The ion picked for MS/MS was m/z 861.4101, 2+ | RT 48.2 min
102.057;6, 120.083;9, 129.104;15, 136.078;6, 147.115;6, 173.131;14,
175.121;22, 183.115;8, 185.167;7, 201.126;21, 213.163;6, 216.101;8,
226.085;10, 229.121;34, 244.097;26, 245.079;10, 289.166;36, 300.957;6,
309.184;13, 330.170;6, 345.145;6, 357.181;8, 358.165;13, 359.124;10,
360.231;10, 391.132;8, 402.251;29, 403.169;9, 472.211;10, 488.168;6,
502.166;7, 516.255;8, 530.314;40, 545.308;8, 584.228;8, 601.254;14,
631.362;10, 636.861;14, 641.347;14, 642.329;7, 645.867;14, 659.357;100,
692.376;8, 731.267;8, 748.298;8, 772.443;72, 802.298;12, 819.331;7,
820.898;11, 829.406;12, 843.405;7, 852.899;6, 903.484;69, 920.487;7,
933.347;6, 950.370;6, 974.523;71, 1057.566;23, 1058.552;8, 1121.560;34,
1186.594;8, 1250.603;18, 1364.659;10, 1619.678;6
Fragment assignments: 175.121 is y1 | 289.166 is y2 | 402.251 is y3 | 530.314 is y4 | 659.357 is y5 | 772.443 is y6 | 903.484 is y7 | 974.523 is y8 | 1121.560 is y9 | 1250.603 is y10 | 1364.659 is y11 | 229.121 is b2 | 358.165 is b3 | 472.211 is b4 | 601.254 is b5 | 748.298 is b6 | 819.331 is b7 | 950.370 is b8 | 641.347 is y5-H2O | 642.329 is y5-NH3 | 1057.566 is y9-CH4SO | 584.228 is b5-NH3 | 731.267 is b6-NH3 | 802.298 is b7-NH3 | 933.347 is b8-NH3 | 201.126 is a2 | 330.170 is a3 | 829.406 is precursor-CH4SO++ | 852.899 is precursor-NH3++ | 216.101 is int EN-CO | 226.085 is int EN-H2O | 244.097 is int EN | 245.079 is int DE | 359.124 is int DEN | 391.132 is int NEM(+15.99) | 488.168 is int DENE | 102.057 is imm. E
Best match: LDENEM(+15.99)AMIEQLNR
ID confidence: very strong, 99%
Formula: C69H116N20O27S2
Calculated mass: 1720.7760 Da
Precursor mass error: +17.2 ppm
Cleavages seen: 12 of 13
From protein: Aldo/keto reductase (ytbE, A0A1D2LK16)
Order not shown by the fragments: L1-D2

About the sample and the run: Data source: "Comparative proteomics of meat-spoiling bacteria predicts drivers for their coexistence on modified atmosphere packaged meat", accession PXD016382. The protease used was trypsin. Recorded with HCD fragmentation (instrument: Q Exactive HF-X).